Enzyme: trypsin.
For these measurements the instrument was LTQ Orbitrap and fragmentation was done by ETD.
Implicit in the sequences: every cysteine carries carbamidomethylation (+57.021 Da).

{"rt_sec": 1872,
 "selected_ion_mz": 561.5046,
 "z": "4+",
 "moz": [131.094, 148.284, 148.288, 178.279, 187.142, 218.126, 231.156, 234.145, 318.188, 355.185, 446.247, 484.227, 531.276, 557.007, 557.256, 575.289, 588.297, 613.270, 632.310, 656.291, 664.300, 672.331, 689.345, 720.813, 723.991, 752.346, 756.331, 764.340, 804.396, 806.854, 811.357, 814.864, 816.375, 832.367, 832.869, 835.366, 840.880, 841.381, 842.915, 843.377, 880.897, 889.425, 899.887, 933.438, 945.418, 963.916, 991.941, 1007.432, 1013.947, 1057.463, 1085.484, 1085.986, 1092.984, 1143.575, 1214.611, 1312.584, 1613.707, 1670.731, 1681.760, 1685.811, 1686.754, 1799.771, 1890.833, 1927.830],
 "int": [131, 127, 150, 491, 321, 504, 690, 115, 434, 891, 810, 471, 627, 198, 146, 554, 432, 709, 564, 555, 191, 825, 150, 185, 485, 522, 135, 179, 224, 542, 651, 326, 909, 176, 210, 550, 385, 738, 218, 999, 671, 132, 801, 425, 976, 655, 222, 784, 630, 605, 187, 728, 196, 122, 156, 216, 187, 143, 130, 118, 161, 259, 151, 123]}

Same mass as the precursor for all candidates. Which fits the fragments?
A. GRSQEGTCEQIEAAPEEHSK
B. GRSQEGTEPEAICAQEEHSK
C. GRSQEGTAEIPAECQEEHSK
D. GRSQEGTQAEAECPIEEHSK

It is C, GRSQEGTAEIPAECQEEHSK. Totals of matched c and z ions: 24 for A, 25 for B, 31 for C and 25 for D.

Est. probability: 99%
Interpreted peaks: 234.145 = y2, 131.094 = z1, 218.126 = z2, 355.185 = z3, 484.227 = z4, 613.270 = z5, 656.291 = z11++, 720.813 = z12++, 756.331 = z13++, 806.854 = z14++, 835.366 = z15++, 899.887 = z16++, 963.916 = z17++, 1007.432 = z18++, 1085.484 = z19++, 723.991 = z19+++, 231.156 = c2, 318.188 = c3, 446.247 = c4, 575.289 = c5, 632.310 = c6, 804.396 = c8, 933.438 = c9, 1143.575 = c11, 1214.611 = c12, 672.331 = c13++, 752.346 = c14++, 816.375 = c15++, 880.897 = c16++, 945.418 = c17++, 1013.947 = c18++, 1057.463 = c19++, 1312.584 = z11+H, 1613.707 = z14+H, 1670.731 = z15+H, 1799.771 = z16+H, 1927.830 = z17+H